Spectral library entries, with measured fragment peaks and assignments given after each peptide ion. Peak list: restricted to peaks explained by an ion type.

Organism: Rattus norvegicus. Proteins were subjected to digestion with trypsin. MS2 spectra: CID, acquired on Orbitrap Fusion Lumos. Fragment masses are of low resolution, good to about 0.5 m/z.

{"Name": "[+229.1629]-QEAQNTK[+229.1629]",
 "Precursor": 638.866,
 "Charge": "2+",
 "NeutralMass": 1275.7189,
 "peaks": [[330.22,3,"a1"],[358.25,15,"b1 or y1-H2O"],[376.22,9,"y1"],[470.24,2,"b2-NH3"],[477.24,9,"y2"],[487.24,24,"b2"],[530.24,2,"a3"],[558.33,14,"b3"],[591.32,11,"y3"],[630.15,100,"p-H2O^2"],[686.41,12,"b4"],[702.46,8,"y4-NH3"],[719.38,13,"y4"],[790.42,24,"y5"],[791.37,3,"y5 13C"],[800.49,9,"b5"],[901.53,10,"b6 or y6-H2O"],[919.46,28,"y6"],[920.30,2,"y6 13C"]]}
Est. probability: 0.99

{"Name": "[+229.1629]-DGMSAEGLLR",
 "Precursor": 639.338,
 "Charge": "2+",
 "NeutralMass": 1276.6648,
 "peaks": [[271.17,8,"y2-NH3"],[288.22,4,"y2"],[345.17,34,"b1"],[402.34,6,"b2"],[441.22,9,"y4-NH3"],[458.29,99,"y4"],[459.21,5,"y4 13C"],[505.25,13,"a3"],[620.30,16,"b4"],[630.42,85,"p-H2O^2"],[658.40,9,"y6"],[673.28,5,"b5-H2O"],[691.29,20,"b5"],[745.38,24,"y7"],[792.39,13,"a6"],[802.33,4,"b6-H2O"],[820.36,100,"b6"],[877.41,54,"b7"],[933.50,71,"y9"],[934.43,9,"y9 13C"],[962.50,8,"a8"],[972.51,5,"b8-H2O"],[990.46,75,"b8"],[991.54,3,"b8 13C"],[1085.57,3,"b9-H2O"],[1103.57,49,"b9"]]}
Est. probability: 0.99

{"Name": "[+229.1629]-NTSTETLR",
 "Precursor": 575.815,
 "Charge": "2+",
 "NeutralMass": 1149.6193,
 "peaks": [[175.14,4,"y1"],[389.22,10,"y3"],[566.94,100,"p-H2O^2"],[633.25,5,"b4"],[762.29,23,"b5"],[790.27,3,"y7-NH3"],[807.37,7,"y7"],[845.42,6,"b6-H2O"],[863.34,16,"b6"],[976.44,11,"b7"]]}
Est. probability: 0.99

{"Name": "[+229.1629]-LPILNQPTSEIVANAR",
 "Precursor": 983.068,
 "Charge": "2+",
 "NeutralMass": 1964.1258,
 "peaks": [[315.22,4,"a1"],[343.25,21,"b1"],[431.23,5,"y4"],[525.43,4,"a3"],[638.49,6,"a4"],[643.40,9,"y6"],[666.41,9,"b4"],[780.57,18,"b5"],[812.00,20,"y15^2"],[880.65,6,"a6"],[908.61,28,"b6"],[909.63,5,"b6 13C"],[974.30,39,"p-H2O^2"],[1057.63,54,"y10"],[1058.58,3,"y10 13C"],[1168.63,7,"y11-NH3"],[1185.71,16,"y11"],[1282.76,5,"y12-NH3"],[1299.72,36,"y12"],[1300.59,4,"y12 13C"],[1322.85,6,"b10"],[1412.72,15,"y13"],[1622.98,100,"y15"],[1623.87,12,"y15 13C"]]}
Est. probability: 0.99

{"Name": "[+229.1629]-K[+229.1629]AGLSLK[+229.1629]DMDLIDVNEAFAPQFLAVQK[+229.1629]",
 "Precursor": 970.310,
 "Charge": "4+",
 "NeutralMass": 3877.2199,
 "peaks": [[376.29,13,"y1"],[486.30,6,"y2-H2O"],[504.37,30,"y2"],[505.33,6,"y2 13C"],[580.56,30,"y8^2"],[603.38,21,"y3"],[604.39,5,"y3 13C"],[616.09,7,"y9^2"],[674.45,26,"y4"],[675.41,8,"y4 13C"],[787.62,13,"y5"],[788.59,6,"y5 13C"],[834.85,35,"b17^3"],[883.91,56,"b18^3"],[934.57,7,"y6"],[935.57,4,"y6 13C"],[1031.70,48,"b22^3"],[1125.95,100,"b25^3"],[1159.75,52,"y8"],[1160.79,29,"y8 13C"],[1230.76,8,"y9"],[1231.76,5,"y9 13C"],[1251.48,11,"b17^2"],[1325.15,24,"b18^2"],[1360.67,87,"b19^2"],[1377.83,5,"y10"],[1378.95,3,"y10 13C"]]}
Est. probability: 0.99